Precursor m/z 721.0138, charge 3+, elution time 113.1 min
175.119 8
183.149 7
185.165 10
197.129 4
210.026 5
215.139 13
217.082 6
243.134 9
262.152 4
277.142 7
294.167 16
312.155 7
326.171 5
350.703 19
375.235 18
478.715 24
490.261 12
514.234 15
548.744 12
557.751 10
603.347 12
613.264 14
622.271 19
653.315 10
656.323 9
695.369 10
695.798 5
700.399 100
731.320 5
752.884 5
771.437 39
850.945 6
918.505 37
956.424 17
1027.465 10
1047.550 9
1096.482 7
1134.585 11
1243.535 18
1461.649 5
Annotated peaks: 175.119: y1 +R | 262.152: y2 +S | 375.235: y3 +L | 490.261: y4 +D | 603.347: y5 +L | 700.399: y6 +P | 350.703: y6^2 | 771.437: y7 +A | 918.505: y8 +F | 1047.550: y9 +E | 1134.585: y10 +S | 294.167: b2 +HR | 653.315: b5 +PFD | 956.424: b8 +TSD | 478.715: b8^2 | 1027.465: b9 +A | 514.234: b9^2 | 557.751: b10^2 +S | 1243.535: b11 +E | 622.271: b11^2 | 1461.649: b13 +FA | 731.320: b13^2 | 277.142: b2-NH3 | 1096.482: b10-H2O | 548.744: b10-H2O^2 | 613.264: b11-H2O^2 | 217.082: internal DT | 326.171: internal PLD
Likeliest peptide: HRPFDTSDASEFAPLDLSR
Match confidence: 0.99
Modifications: none | Chemical formula: C94H141N27O32 | Monoisotopic mass: 2160.0236 Da | Error: -1.9 ppm | Explained intensity: 84% | Bond coverage: 13 of 18 | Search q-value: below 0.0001 | Protein's organism: Leishmania tarentolae | Residues whose order the peaks leave open: H1-R2, P3-D5, T6-D8

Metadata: Organisms in this study: Leishmania tarentolae and Trypanosoma cruzi cruzi. Proteins were subjected to digestion with trypsin. Run on Q Exactive, fragmented with HCD.